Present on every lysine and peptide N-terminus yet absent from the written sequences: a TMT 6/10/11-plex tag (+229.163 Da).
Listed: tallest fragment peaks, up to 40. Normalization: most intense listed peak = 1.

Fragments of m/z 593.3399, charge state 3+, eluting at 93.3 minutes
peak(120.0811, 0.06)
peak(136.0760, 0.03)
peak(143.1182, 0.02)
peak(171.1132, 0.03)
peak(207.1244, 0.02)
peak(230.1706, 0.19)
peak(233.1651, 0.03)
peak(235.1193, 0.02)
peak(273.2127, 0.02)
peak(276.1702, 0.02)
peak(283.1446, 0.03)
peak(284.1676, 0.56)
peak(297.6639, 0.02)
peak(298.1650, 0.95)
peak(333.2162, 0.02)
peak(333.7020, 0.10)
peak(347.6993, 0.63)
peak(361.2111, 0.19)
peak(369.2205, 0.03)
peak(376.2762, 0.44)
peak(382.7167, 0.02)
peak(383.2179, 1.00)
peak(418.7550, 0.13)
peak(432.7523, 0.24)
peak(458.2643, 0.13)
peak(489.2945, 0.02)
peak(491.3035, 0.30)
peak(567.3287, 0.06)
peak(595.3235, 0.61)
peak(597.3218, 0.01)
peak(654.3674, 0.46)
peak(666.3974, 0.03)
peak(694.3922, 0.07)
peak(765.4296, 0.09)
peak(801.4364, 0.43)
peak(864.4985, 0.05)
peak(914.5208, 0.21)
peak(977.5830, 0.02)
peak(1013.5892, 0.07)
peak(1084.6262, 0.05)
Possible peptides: {"MPHVAVLFYDK": 0.99}
PTMs: only the fixed ones | Molecular formula: C79[13C]8H134N16[15N]2O19S | Precursor error: -1.3 ppm | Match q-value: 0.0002 | Observed mass: 1776.998 Da | Residues whose order the peaks leave open: none
Peak identities: 383.2179 [b5²⁺] | 298.1650 [b3²⁺] | 347.6993 [b4²⁺] | 595.3235 [b3] | 654.3674 [y3] | 376.2762 [y1] | 801.4364 [y4] | 491.3035 [y2] | 432.7523 [b6²⁺] | 914.5208 [y5] | 361.2111 [b1] | 230.1706 [cleaved tag] | 458.2643 [b2] | 765.4296 [b5] | 1013.5892 [y6] | 694.3922 [b4] | 567.3287 [a3] | 120.0811 [imm(F)] | 1084.6262 [y7] | 864.4985 [b6] | 136.0760 [imm(Y)] | 171.1132 [int VA] | 666.3974 [a4] | 333.2162 [a1] | 489.2945 [b7²⁺] | 235.1193 [int PH] | 143.1182 [int VA-CO] | 207.1244 [int PH-CO] | 977.5830 [b7]

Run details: The analysed material came from Drosophila melanogaster. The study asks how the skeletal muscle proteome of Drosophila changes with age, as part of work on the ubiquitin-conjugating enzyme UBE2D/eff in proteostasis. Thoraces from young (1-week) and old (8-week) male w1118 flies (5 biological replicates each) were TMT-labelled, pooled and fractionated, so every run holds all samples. Sample conditions: run type: fraction series; strain: w1118; material: thorax (skeletal muscle), male; mixed conditions: age 1 week and 8 weeks; fraction: 15. Cleavage enzyme: trypsin. For these measurements the instrument was Orbitrap Fusion and fragmentation was done by HCD.